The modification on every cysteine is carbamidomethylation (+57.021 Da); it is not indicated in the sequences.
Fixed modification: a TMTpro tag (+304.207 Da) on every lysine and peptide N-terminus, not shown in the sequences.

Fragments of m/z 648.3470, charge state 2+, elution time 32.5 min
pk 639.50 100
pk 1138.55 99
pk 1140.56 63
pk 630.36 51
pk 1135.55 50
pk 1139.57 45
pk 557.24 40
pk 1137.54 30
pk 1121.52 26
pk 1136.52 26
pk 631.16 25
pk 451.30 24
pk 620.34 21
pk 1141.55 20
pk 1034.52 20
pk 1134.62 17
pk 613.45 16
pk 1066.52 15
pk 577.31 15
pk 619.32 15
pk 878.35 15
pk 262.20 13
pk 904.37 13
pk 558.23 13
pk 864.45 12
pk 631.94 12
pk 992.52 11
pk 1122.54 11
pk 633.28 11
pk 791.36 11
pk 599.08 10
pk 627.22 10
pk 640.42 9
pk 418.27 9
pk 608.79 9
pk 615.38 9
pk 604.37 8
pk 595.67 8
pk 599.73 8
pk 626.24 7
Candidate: INSQASESR, good
Mods: only the fixed ones
Molecular formula: C46[13C]7H91N15[15N]2O20
Theoretical neutral mass: 1294.6802 Da
Bonds covered: 4 of 8
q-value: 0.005
From protein: AT-rich interactive domain-containing protein 3A (ARID3A, Q99856)
Organism: Homo sapiens
Precursor neutral mass: 1294.679 Da
Labelled peaks:
pk 639.50 100 (parent-18(2+))
pk 1138.55 99 (n/a)
pk 1140.56 63 (n/a)
pk 630.36 51 (n/a)
pk 1135.55 50 (n/a)
pk 1139.57 45 (n/a)
pk 557.24 40 (n/a)
pk 1137.54 30 (n/a)
pk 1121.52 26 (b8)
pk 1136.52 26 (n/a)
pk 631.16 25 (n/a)
pk 451.30 24 (n/a)
pk 620.34 21 (n/a)
pk 1141.55 20 (n/a)
pk 1034.52 20 (b7)
pk 1134.62 17 (n/a)
pk 613.45 16 (n/a)
pk 1066.52 15 (n/a)
pk 577.31 15 (n/a)
pk 619.32 15 (b3)
pk 878.35 15 (y8)
pk 262.20 13 (y2)
pk 904.37 13 (n/a)
pk 558.23 13 (n/a)
pk 864.45 12 (n/a)
pk 631.94 12 (n/a)
pk 992.52 11 (n/a)
pk 1122.54 11 (b8 iso1)
pk 633.28 11 (n/a)
pk 791.36 11 (n/a)
pk 599.08 10 (n/a)
pk 627.22 10 (n/a)
pk 640.42 9 (n/a)
pk 418.27 9 (b1)
pk 608.79 9 (n/a)
pk 615.38 9 (n/a)
pk 604.37 8 (n/a)
pk 595.67 8 (n/a)
pk 599.73 8 (n/a)
pk 626.24 7 (n/a)

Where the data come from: The sample was obtained from Homo sapiens. Digested with trypsin. Spectra from Q Exactive HF, fragmentation method CID. The fragment scans are low resolution (about ±0.5 m/z).